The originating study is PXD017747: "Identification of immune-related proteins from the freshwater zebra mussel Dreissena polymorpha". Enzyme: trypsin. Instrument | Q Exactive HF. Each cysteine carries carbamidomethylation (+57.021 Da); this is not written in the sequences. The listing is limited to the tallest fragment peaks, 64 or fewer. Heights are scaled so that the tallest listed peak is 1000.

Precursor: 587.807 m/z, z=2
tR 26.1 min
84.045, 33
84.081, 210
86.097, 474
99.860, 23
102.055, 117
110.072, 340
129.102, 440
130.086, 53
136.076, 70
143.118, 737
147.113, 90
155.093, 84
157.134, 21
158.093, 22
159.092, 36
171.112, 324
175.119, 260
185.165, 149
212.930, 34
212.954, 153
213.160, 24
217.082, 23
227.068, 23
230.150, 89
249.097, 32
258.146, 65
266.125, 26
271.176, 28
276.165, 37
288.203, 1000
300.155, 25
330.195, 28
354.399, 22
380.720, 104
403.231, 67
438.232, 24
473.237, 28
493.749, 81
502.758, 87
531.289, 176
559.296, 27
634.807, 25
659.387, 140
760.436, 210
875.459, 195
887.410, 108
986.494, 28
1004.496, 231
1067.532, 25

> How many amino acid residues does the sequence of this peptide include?
Residue count: 10.

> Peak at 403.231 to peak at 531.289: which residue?
The peaks are 128.058 apart, matching glutamine (Q) with residue mass 128.059.

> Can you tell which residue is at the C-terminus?
R, that is, arginine.

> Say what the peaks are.
175.12 y1 +R | 288.20 y2 +L | 403.23 y3 +D | 531.29 y4 +Q | 659.39 y5 +K | 330.20 y5^2 | 760.44 y6 +T | 380.72 y6^2 | 875.46 y7 +D | 438.23 y7^2 | 1004.50 y8 +E | 502.76 y8^2 | 559.30 y9^2 +L | 171.11 b2 +GL | 300.16 b3 +E | 887.41 b8 | 158.09 y1-NH3 | 271.18 y2-NH3 | 986.49 y8-H2O | 493.75 y8-H2O^2 | 143.12 a2 | 217.08 internal-DT | 230.15 internal-TK | 473.24 internal-DTKQ | 84.05 imm E-H2O | 84.08 imm K-NH3 | 86.10 imm L/I | 102.06 imm E

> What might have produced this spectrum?
GLEDTKQDLR
Confidence: 0.99
Also possible: none